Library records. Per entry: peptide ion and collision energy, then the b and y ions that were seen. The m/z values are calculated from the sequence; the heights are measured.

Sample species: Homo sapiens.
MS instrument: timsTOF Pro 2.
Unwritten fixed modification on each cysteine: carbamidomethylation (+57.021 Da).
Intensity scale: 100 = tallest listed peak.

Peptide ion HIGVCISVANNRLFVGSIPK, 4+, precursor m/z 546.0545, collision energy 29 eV
244.166	100	y2
308.172	46	b3
407.240	60	b4
501.303	70	y5
567.271	97	b5
600.372	44	y6
622.859	71	y11++
658.378	51	y12++
680.355	28	b6
707.912	70	y13++
717.885	64	b13++
747.440	38	y7
751.428	75	y14++
767.387	46	b7
807.970	30	y15++
866.455	53	b8
1130.668	24	y10
1244.711	30	y11

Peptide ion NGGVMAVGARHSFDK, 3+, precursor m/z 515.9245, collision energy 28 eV
409.208	16	y3
459.233	27	y8++
508.767	27	y9++
544.286	32	y10++
609.806	100	y11++
633.299	19	y5
659.340	8	y12++
687.851	25	y13++
716.362	30	y14++
860.437	14	y7
917.459	18	y8
1016.527	24	y9
1087.564	12	y10

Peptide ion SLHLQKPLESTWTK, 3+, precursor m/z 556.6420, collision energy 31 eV
248.160	41	y2
338.182	18	b3
402.740	18	b7++
434.240	63	y3
451.266	48	b4
481.253	50	y8++
535.287	25	y4
545.301	100	y9++
579.325	46	b5
609.330	44	y10++
617.843	40	b11++
622.320	36	y5
665.872	55	y11++
707.420	26	b6
710.883	39	b12++
734.401	67	y12++
751.362	37	y6
790.943	43	y13++
864.446	16	y7
961.499	51	y8

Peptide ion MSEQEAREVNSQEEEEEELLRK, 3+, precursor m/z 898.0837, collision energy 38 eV
658.425	41	y5
888.871	50	b15++
916.510	29	y7
1017.913	100	b17++
1045.552	25	y8
1060.473	39	b9
1173.064	31	y19++
1261.548	41	b11
1303.638	30	y10
1389.606	29	b12

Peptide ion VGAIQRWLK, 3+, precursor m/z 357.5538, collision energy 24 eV
228.134	80	b3
446.276	78	y3
457.782	100	y7++
486.293	51	y8++
602.377	60	y4
730.436	69	y5
843.520	75	y6
914.557	26	y7

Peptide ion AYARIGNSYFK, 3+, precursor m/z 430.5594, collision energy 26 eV
294.181	15	y2
373.701	11	b7++
457.245	6	y3
462.246	20	b4
492.767	11	y8++
528.285	100	y9++
544.277	15	y4
609.817	49	y10++
632.352	16	b6
658.320	6	y5
715.341	8	y6
746.394	10	b7
828.425	15	y7
996.490	8	b9
1055.563	11	y9

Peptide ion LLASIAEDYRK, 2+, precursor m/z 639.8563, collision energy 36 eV
227.175	15	b2
298.213	17	b3
303.214	13	y2
385.245	24	b4
466.277	20	y3
581.304	25	y4
710.347	33	y5
781.384	100	y6
813.435	14	b8
894.468	17	y7
981.500	51	y8
1052.537	32	y9
1165.621	12	y10

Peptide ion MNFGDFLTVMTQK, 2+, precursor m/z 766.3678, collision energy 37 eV
246.091	50	b2
376.219	25	y3
393.159	37	b3
450.181	25	b4
507.260	46	y4
565.208	20	b5
606.328	68	y5
707.376	77	y6
712.276	30	b6
820.460	100	y7
825.360	31	b7
926.408	14	b8
967.528	31	y8
1025.476	38	b9
1082.555	39	y9
1139.577	75	y10
1156.517	29	b10
1286.645	8	y11
1400.688	25	y12

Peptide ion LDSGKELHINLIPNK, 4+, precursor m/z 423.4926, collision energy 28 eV
261.156	63	y2
358.208	85	y3
440.730	100	b8++
471.293	66	y4
474.785	56	y8++
497.272	91	b9++
501.267	53	b5
554.293	76	b10++
630.309	74	b6
688.406	52	y12++
698.420	52	y6
743.393	35	b7
811.504	57	y7
880.452	93	b8
1107.579	17	b10
1190.689	22	y10

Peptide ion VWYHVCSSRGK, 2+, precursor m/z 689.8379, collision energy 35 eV
447.267	67	y4
449.218	52	b3
534.299	62	y5
586.277	100	b4
685.346	38	b5
694.330	43	y6
793.398	68	y7
845.376	87	b6
930.457	60	y8
932.408	61	b7
1093.521	79	y9

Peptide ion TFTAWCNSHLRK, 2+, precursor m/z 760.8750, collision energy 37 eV
350.171	32	b3
416.298	100	y3
421.208	77	b4
553.357	41	y4
607.287	45	b5
754.432	86	y6
914.463	55	y7
1100.542	81	y8
1105.452	58	b9
1171.579	25	y9
1272.627	13	y10

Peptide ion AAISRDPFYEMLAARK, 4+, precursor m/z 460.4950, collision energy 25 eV
445.288	73	y4
491.263	100	y8++
558.372	19	y5
614.326	50	b6
689.413	53	y6
792.404	95	y13++
818.455	48	y7
848.946	85	y14++
858.447	42	b8
981.519	47	y8
1150.553	6	b10

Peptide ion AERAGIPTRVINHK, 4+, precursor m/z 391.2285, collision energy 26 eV
284.172	23	y2
357.188	47	b3
428.225	31	b4
434.262	35	y7++
482.788	48	y8++
485.247	100	b5
582.846	24	b11++
598.331	31	b6
610.367	24	y5
681.410	41	y12++
766.468	13	y6
867.516	5	y7
964.569	30	y8